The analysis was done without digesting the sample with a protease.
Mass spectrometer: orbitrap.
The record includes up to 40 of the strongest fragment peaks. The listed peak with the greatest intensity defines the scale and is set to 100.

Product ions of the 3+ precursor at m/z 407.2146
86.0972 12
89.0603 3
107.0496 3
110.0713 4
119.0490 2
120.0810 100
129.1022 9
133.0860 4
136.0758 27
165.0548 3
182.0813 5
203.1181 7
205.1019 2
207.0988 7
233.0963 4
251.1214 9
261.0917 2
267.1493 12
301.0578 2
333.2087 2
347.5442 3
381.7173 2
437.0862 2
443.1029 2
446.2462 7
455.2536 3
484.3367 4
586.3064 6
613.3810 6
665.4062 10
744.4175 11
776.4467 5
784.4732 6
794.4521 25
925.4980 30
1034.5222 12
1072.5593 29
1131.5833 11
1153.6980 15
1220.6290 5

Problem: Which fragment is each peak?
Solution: y1 +Y (182.0813) | y5 (665.4062) | y5^2+ (333.2087) | y6 +E (794.4521) | y7 +M (925.4980) | y8 +F (1072.5593) | y6-H2O (776.4467) | a2 (267.1493) | internal ME-CO (233.0963) | internal ME (261.0917) | internal KRAK (484.3367) | imm F (120.0810) | imm Y (136.0758)

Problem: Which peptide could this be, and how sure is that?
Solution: FFMEKRAKY [0.99]

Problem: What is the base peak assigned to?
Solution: m/z 120.0810 corresponds to imm F, i.e. the immonium ion of phenylalanine.

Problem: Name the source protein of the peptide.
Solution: Nucleolar transcription factor 1 (UBTF, P17480), residues 122 to 130.

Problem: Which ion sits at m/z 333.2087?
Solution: m/z 333.2087 is labelled y5^2+, which refers to the last 5 residues (KRAKY), charge 2+.

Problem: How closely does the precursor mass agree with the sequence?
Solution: The deviation from the calculated m/z of 407.2146 is 0.0 ppm.